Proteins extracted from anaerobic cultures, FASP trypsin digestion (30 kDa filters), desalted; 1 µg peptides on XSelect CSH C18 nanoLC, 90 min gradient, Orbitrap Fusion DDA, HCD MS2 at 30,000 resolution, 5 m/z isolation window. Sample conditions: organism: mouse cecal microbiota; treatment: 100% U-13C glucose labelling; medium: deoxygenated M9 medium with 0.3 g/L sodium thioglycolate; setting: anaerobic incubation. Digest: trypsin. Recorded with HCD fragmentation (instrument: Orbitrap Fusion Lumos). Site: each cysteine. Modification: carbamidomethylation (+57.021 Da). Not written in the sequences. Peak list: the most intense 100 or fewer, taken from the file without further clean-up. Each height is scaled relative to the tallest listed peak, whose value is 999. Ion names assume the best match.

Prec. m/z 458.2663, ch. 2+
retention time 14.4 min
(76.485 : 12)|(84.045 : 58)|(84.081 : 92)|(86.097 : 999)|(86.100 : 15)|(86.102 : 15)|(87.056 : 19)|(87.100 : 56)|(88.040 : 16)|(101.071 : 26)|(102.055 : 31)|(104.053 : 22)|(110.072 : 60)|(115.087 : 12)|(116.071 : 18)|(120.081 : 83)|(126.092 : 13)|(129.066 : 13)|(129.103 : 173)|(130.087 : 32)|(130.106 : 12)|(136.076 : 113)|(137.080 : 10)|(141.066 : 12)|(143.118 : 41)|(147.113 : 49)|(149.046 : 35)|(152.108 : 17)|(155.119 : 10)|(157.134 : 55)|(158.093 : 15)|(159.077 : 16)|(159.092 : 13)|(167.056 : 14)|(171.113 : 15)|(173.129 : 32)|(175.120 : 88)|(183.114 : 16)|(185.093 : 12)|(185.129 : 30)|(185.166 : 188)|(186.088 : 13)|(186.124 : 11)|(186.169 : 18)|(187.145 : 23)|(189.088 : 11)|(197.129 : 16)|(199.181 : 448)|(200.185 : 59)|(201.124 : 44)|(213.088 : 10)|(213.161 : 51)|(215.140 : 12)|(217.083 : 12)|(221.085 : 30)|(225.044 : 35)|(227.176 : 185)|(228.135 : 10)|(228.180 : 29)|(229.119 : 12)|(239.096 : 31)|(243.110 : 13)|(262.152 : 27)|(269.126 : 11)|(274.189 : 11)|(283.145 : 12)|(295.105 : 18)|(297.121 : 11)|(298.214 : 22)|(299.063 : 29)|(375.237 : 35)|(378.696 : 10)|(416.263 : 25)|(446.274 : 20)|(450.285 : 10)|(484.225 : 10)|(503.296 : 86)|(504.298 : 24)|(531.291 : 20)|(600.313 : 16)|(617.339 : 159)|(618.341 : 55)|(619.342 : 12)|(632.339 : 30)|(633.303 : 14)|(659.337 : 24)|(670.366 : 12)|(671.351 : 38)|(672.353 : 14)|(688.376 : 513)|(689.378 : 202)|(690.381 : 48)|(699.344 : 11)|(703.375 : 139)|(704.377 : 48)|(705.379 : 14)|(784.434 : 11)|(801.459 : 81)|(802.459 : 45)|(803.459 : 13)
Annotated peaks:
175.120	y1 +R
416.263	y4 +VAA
531.291	y5 +D
632.339	y6 +T
703.375	y7 +A
213.161	b2 +LV
158.093	y1-17
784.434	y8-18
185.166	a2
86.097	immonium L/I
88.040	immonium D
186.169	a2+i
704.377	y7+i
705.379	y7+2i
Candidate peptides: {"LVATDVAAR": "95%"}
Modified residues: none; Formula: C39H70N12O13; Theoretical neutral mass: 914.5185 Da; Matched intensity: 30%; Bond coverage: 5 of 8; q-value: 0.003; Cleavage: one end was not made by the enzyme; Order not fixed by the main ion series: L1-V2, V6-A8